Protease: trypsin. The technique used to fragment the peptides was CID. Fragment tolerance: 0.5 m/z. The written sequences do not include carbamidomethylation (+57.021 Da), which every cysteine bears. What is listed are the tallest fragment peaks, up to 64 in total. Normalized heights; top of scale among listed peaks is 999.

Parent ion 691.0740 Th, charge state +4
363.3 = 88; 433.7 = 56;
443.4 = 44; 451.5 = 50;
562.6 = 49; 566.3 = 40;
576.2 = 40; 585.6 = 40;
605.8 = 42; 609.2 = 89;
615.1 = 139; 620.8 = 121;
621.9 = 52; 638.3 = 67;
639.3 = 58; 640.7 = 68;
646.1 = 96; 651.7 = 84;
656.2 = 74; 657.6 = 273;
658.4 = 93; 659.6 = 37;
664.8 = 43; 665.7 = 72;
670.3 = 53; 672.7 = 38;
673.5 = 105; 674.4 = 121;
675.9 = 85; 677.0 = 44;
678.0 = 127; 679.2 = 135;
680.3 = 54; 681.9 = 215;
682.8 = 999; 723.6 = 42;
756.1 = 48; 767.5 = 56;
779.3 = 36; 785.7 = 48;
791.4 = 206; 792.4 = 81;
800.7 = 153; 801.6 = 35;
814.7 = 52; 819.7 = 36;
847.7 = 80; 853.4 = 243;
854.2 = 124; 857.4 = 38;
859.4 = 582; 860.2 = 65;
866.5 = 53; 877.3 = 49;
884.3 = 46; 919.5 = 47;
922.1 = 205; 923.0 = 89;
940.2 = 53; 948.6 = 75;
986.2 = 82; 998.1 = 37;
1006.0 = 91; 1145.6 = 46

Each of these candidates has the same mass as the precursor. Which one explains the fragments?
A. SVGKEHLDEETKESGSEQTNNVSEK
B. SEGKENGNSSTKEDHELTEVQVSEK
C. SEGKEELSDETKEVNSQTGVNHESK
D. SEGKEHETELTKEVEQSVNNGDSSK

Choice A (SVGKEHLDEETKESGSEQTNNVSEK).

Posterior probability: 99%
Fragment annotation: 859.4: y23+++; 791.4: y7; 922.1: b17++; 800.7: b22+++; 615.1: b17+++; 1006.0: y18++; 363.3: y3; 986.2: b18++; 792.4: y7 isotope; 948.6: y17++; 638.3: b6; 866.5: b8; 919.5: y8; 576.2: y5; 857.4: b16++; 819.7: y15++